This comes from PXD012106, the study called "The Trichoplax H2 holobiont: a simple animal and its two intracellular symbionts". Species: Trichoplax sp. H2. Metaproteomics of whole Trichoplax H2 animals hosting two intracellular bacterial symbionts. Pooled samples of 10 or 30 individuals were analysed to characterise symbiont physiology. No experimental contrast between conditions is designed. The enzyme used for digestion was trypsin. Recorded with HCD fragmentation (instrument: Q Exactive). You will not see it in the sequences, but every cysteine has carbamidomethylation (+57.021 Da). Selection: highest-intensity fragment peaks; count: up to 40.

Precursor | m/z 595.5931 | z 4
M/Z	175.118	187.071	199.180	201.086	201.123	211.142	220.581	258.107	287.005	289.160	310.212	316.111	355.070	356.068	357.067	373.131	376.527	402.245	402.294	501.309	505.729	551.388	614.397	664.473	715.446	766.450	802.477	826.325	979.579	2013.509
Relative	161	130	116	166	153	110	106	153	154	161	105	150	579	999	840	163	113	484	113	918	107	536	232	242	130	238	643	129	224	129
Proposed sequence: KPLVIIAEDIDGEALSTLVLNR 0.90
Calculated monoisotopic mass: 2378.3421 Da; Mass error: +0.5 ppm; Bonds covered: 10 of 21; Precursor neutral mass: 2378.343 Da
Peaks accounted for:
- 175.12: y(1)
- 187.07: internal GE
- 201.09: internal AE
- 201.12: internal LS
- 211.14: b(4)-17^2
- 258.11: internal GEA
- 289.16: y(2)
- 310.21: internal PLV
- 316.11: internal AED
- 402.25: y(3)
- 501.31: y(4)
- 551.39: b(5)
- 614.40: y(5)
- 664.47: b(6)
- 715.45: y(6)
- 802.48: y(7)
- 979.58: b(9)